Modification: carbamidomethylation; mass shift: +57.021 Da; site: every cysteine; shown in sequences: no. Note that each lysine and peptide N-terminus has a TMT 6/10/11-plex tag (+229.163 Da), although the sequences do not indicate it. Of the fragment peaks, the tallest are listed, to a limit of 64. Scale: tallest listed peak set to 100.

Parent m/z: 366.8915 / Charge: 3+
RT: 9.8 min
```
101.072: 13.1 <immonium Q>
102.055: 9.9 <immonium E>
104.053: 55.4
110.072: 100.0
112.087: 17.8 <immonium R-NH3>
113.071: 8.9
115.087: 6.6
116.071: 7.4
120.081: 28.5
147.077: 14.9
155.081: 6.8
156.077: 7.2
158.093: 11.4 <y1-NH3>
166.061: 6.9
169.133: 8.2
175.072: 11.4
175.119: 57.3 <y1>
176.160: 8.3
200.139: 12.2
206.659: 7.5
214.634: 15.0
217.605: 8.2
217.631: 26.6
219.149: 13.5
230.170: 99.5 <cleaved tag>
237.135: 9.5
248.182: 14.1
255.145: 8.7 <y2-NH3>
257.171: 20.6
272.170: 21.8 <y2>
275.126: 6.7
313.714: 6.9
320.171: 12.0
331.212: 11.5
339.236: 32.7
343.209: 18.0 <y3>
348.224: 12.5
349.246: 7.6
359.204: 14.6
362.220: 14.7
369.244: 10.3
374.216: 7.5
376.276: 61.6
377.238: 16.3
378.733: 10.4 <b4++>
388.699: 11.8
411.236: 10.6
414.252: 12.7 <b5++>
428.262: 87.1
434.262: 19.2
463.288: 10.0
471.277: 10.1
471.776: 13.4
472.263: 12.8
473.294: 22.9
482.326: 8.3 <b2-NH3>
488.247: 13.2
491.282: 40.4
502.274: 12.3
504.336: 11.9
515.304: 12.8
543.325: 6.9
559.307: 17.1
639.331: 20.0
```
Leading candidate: RLQEAPR
Confidence: 90%
Close rivals: none
Chemical formula: C44[13C]4H84N15[15N]O13
Intensity explained: 23%
Bonds covered: 3 of 6
Protein: Ribonuclease P protein subunit p40 (Rpp40, Q5BK64)
Location: 6-12
Protein's organism: Rattus norvegicus
Measured neutral mass: 1097.653 Da
Residues the ladder does not order: R1-E4
Probable co-eluting peptide: FGGPVHHQAQR, charge 4, m/z 366.45; its peaks: y3 374.216, b2 434.262, b3 491.282, y4 502.274, y5 639.331

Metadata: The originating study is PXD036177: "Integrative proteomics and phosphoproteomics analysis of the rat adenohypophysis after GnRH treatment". The sample was taken from Rattus norvegicus. Conditions of this sample: material: adenohypophysis; multiplexed conditions: negative control and GnRH (gonadorelin) treated. Digestion of the proteins employed trypsin. Tandem mass spectra were obtained on Q Exactive HF by means of HCD fragmentation.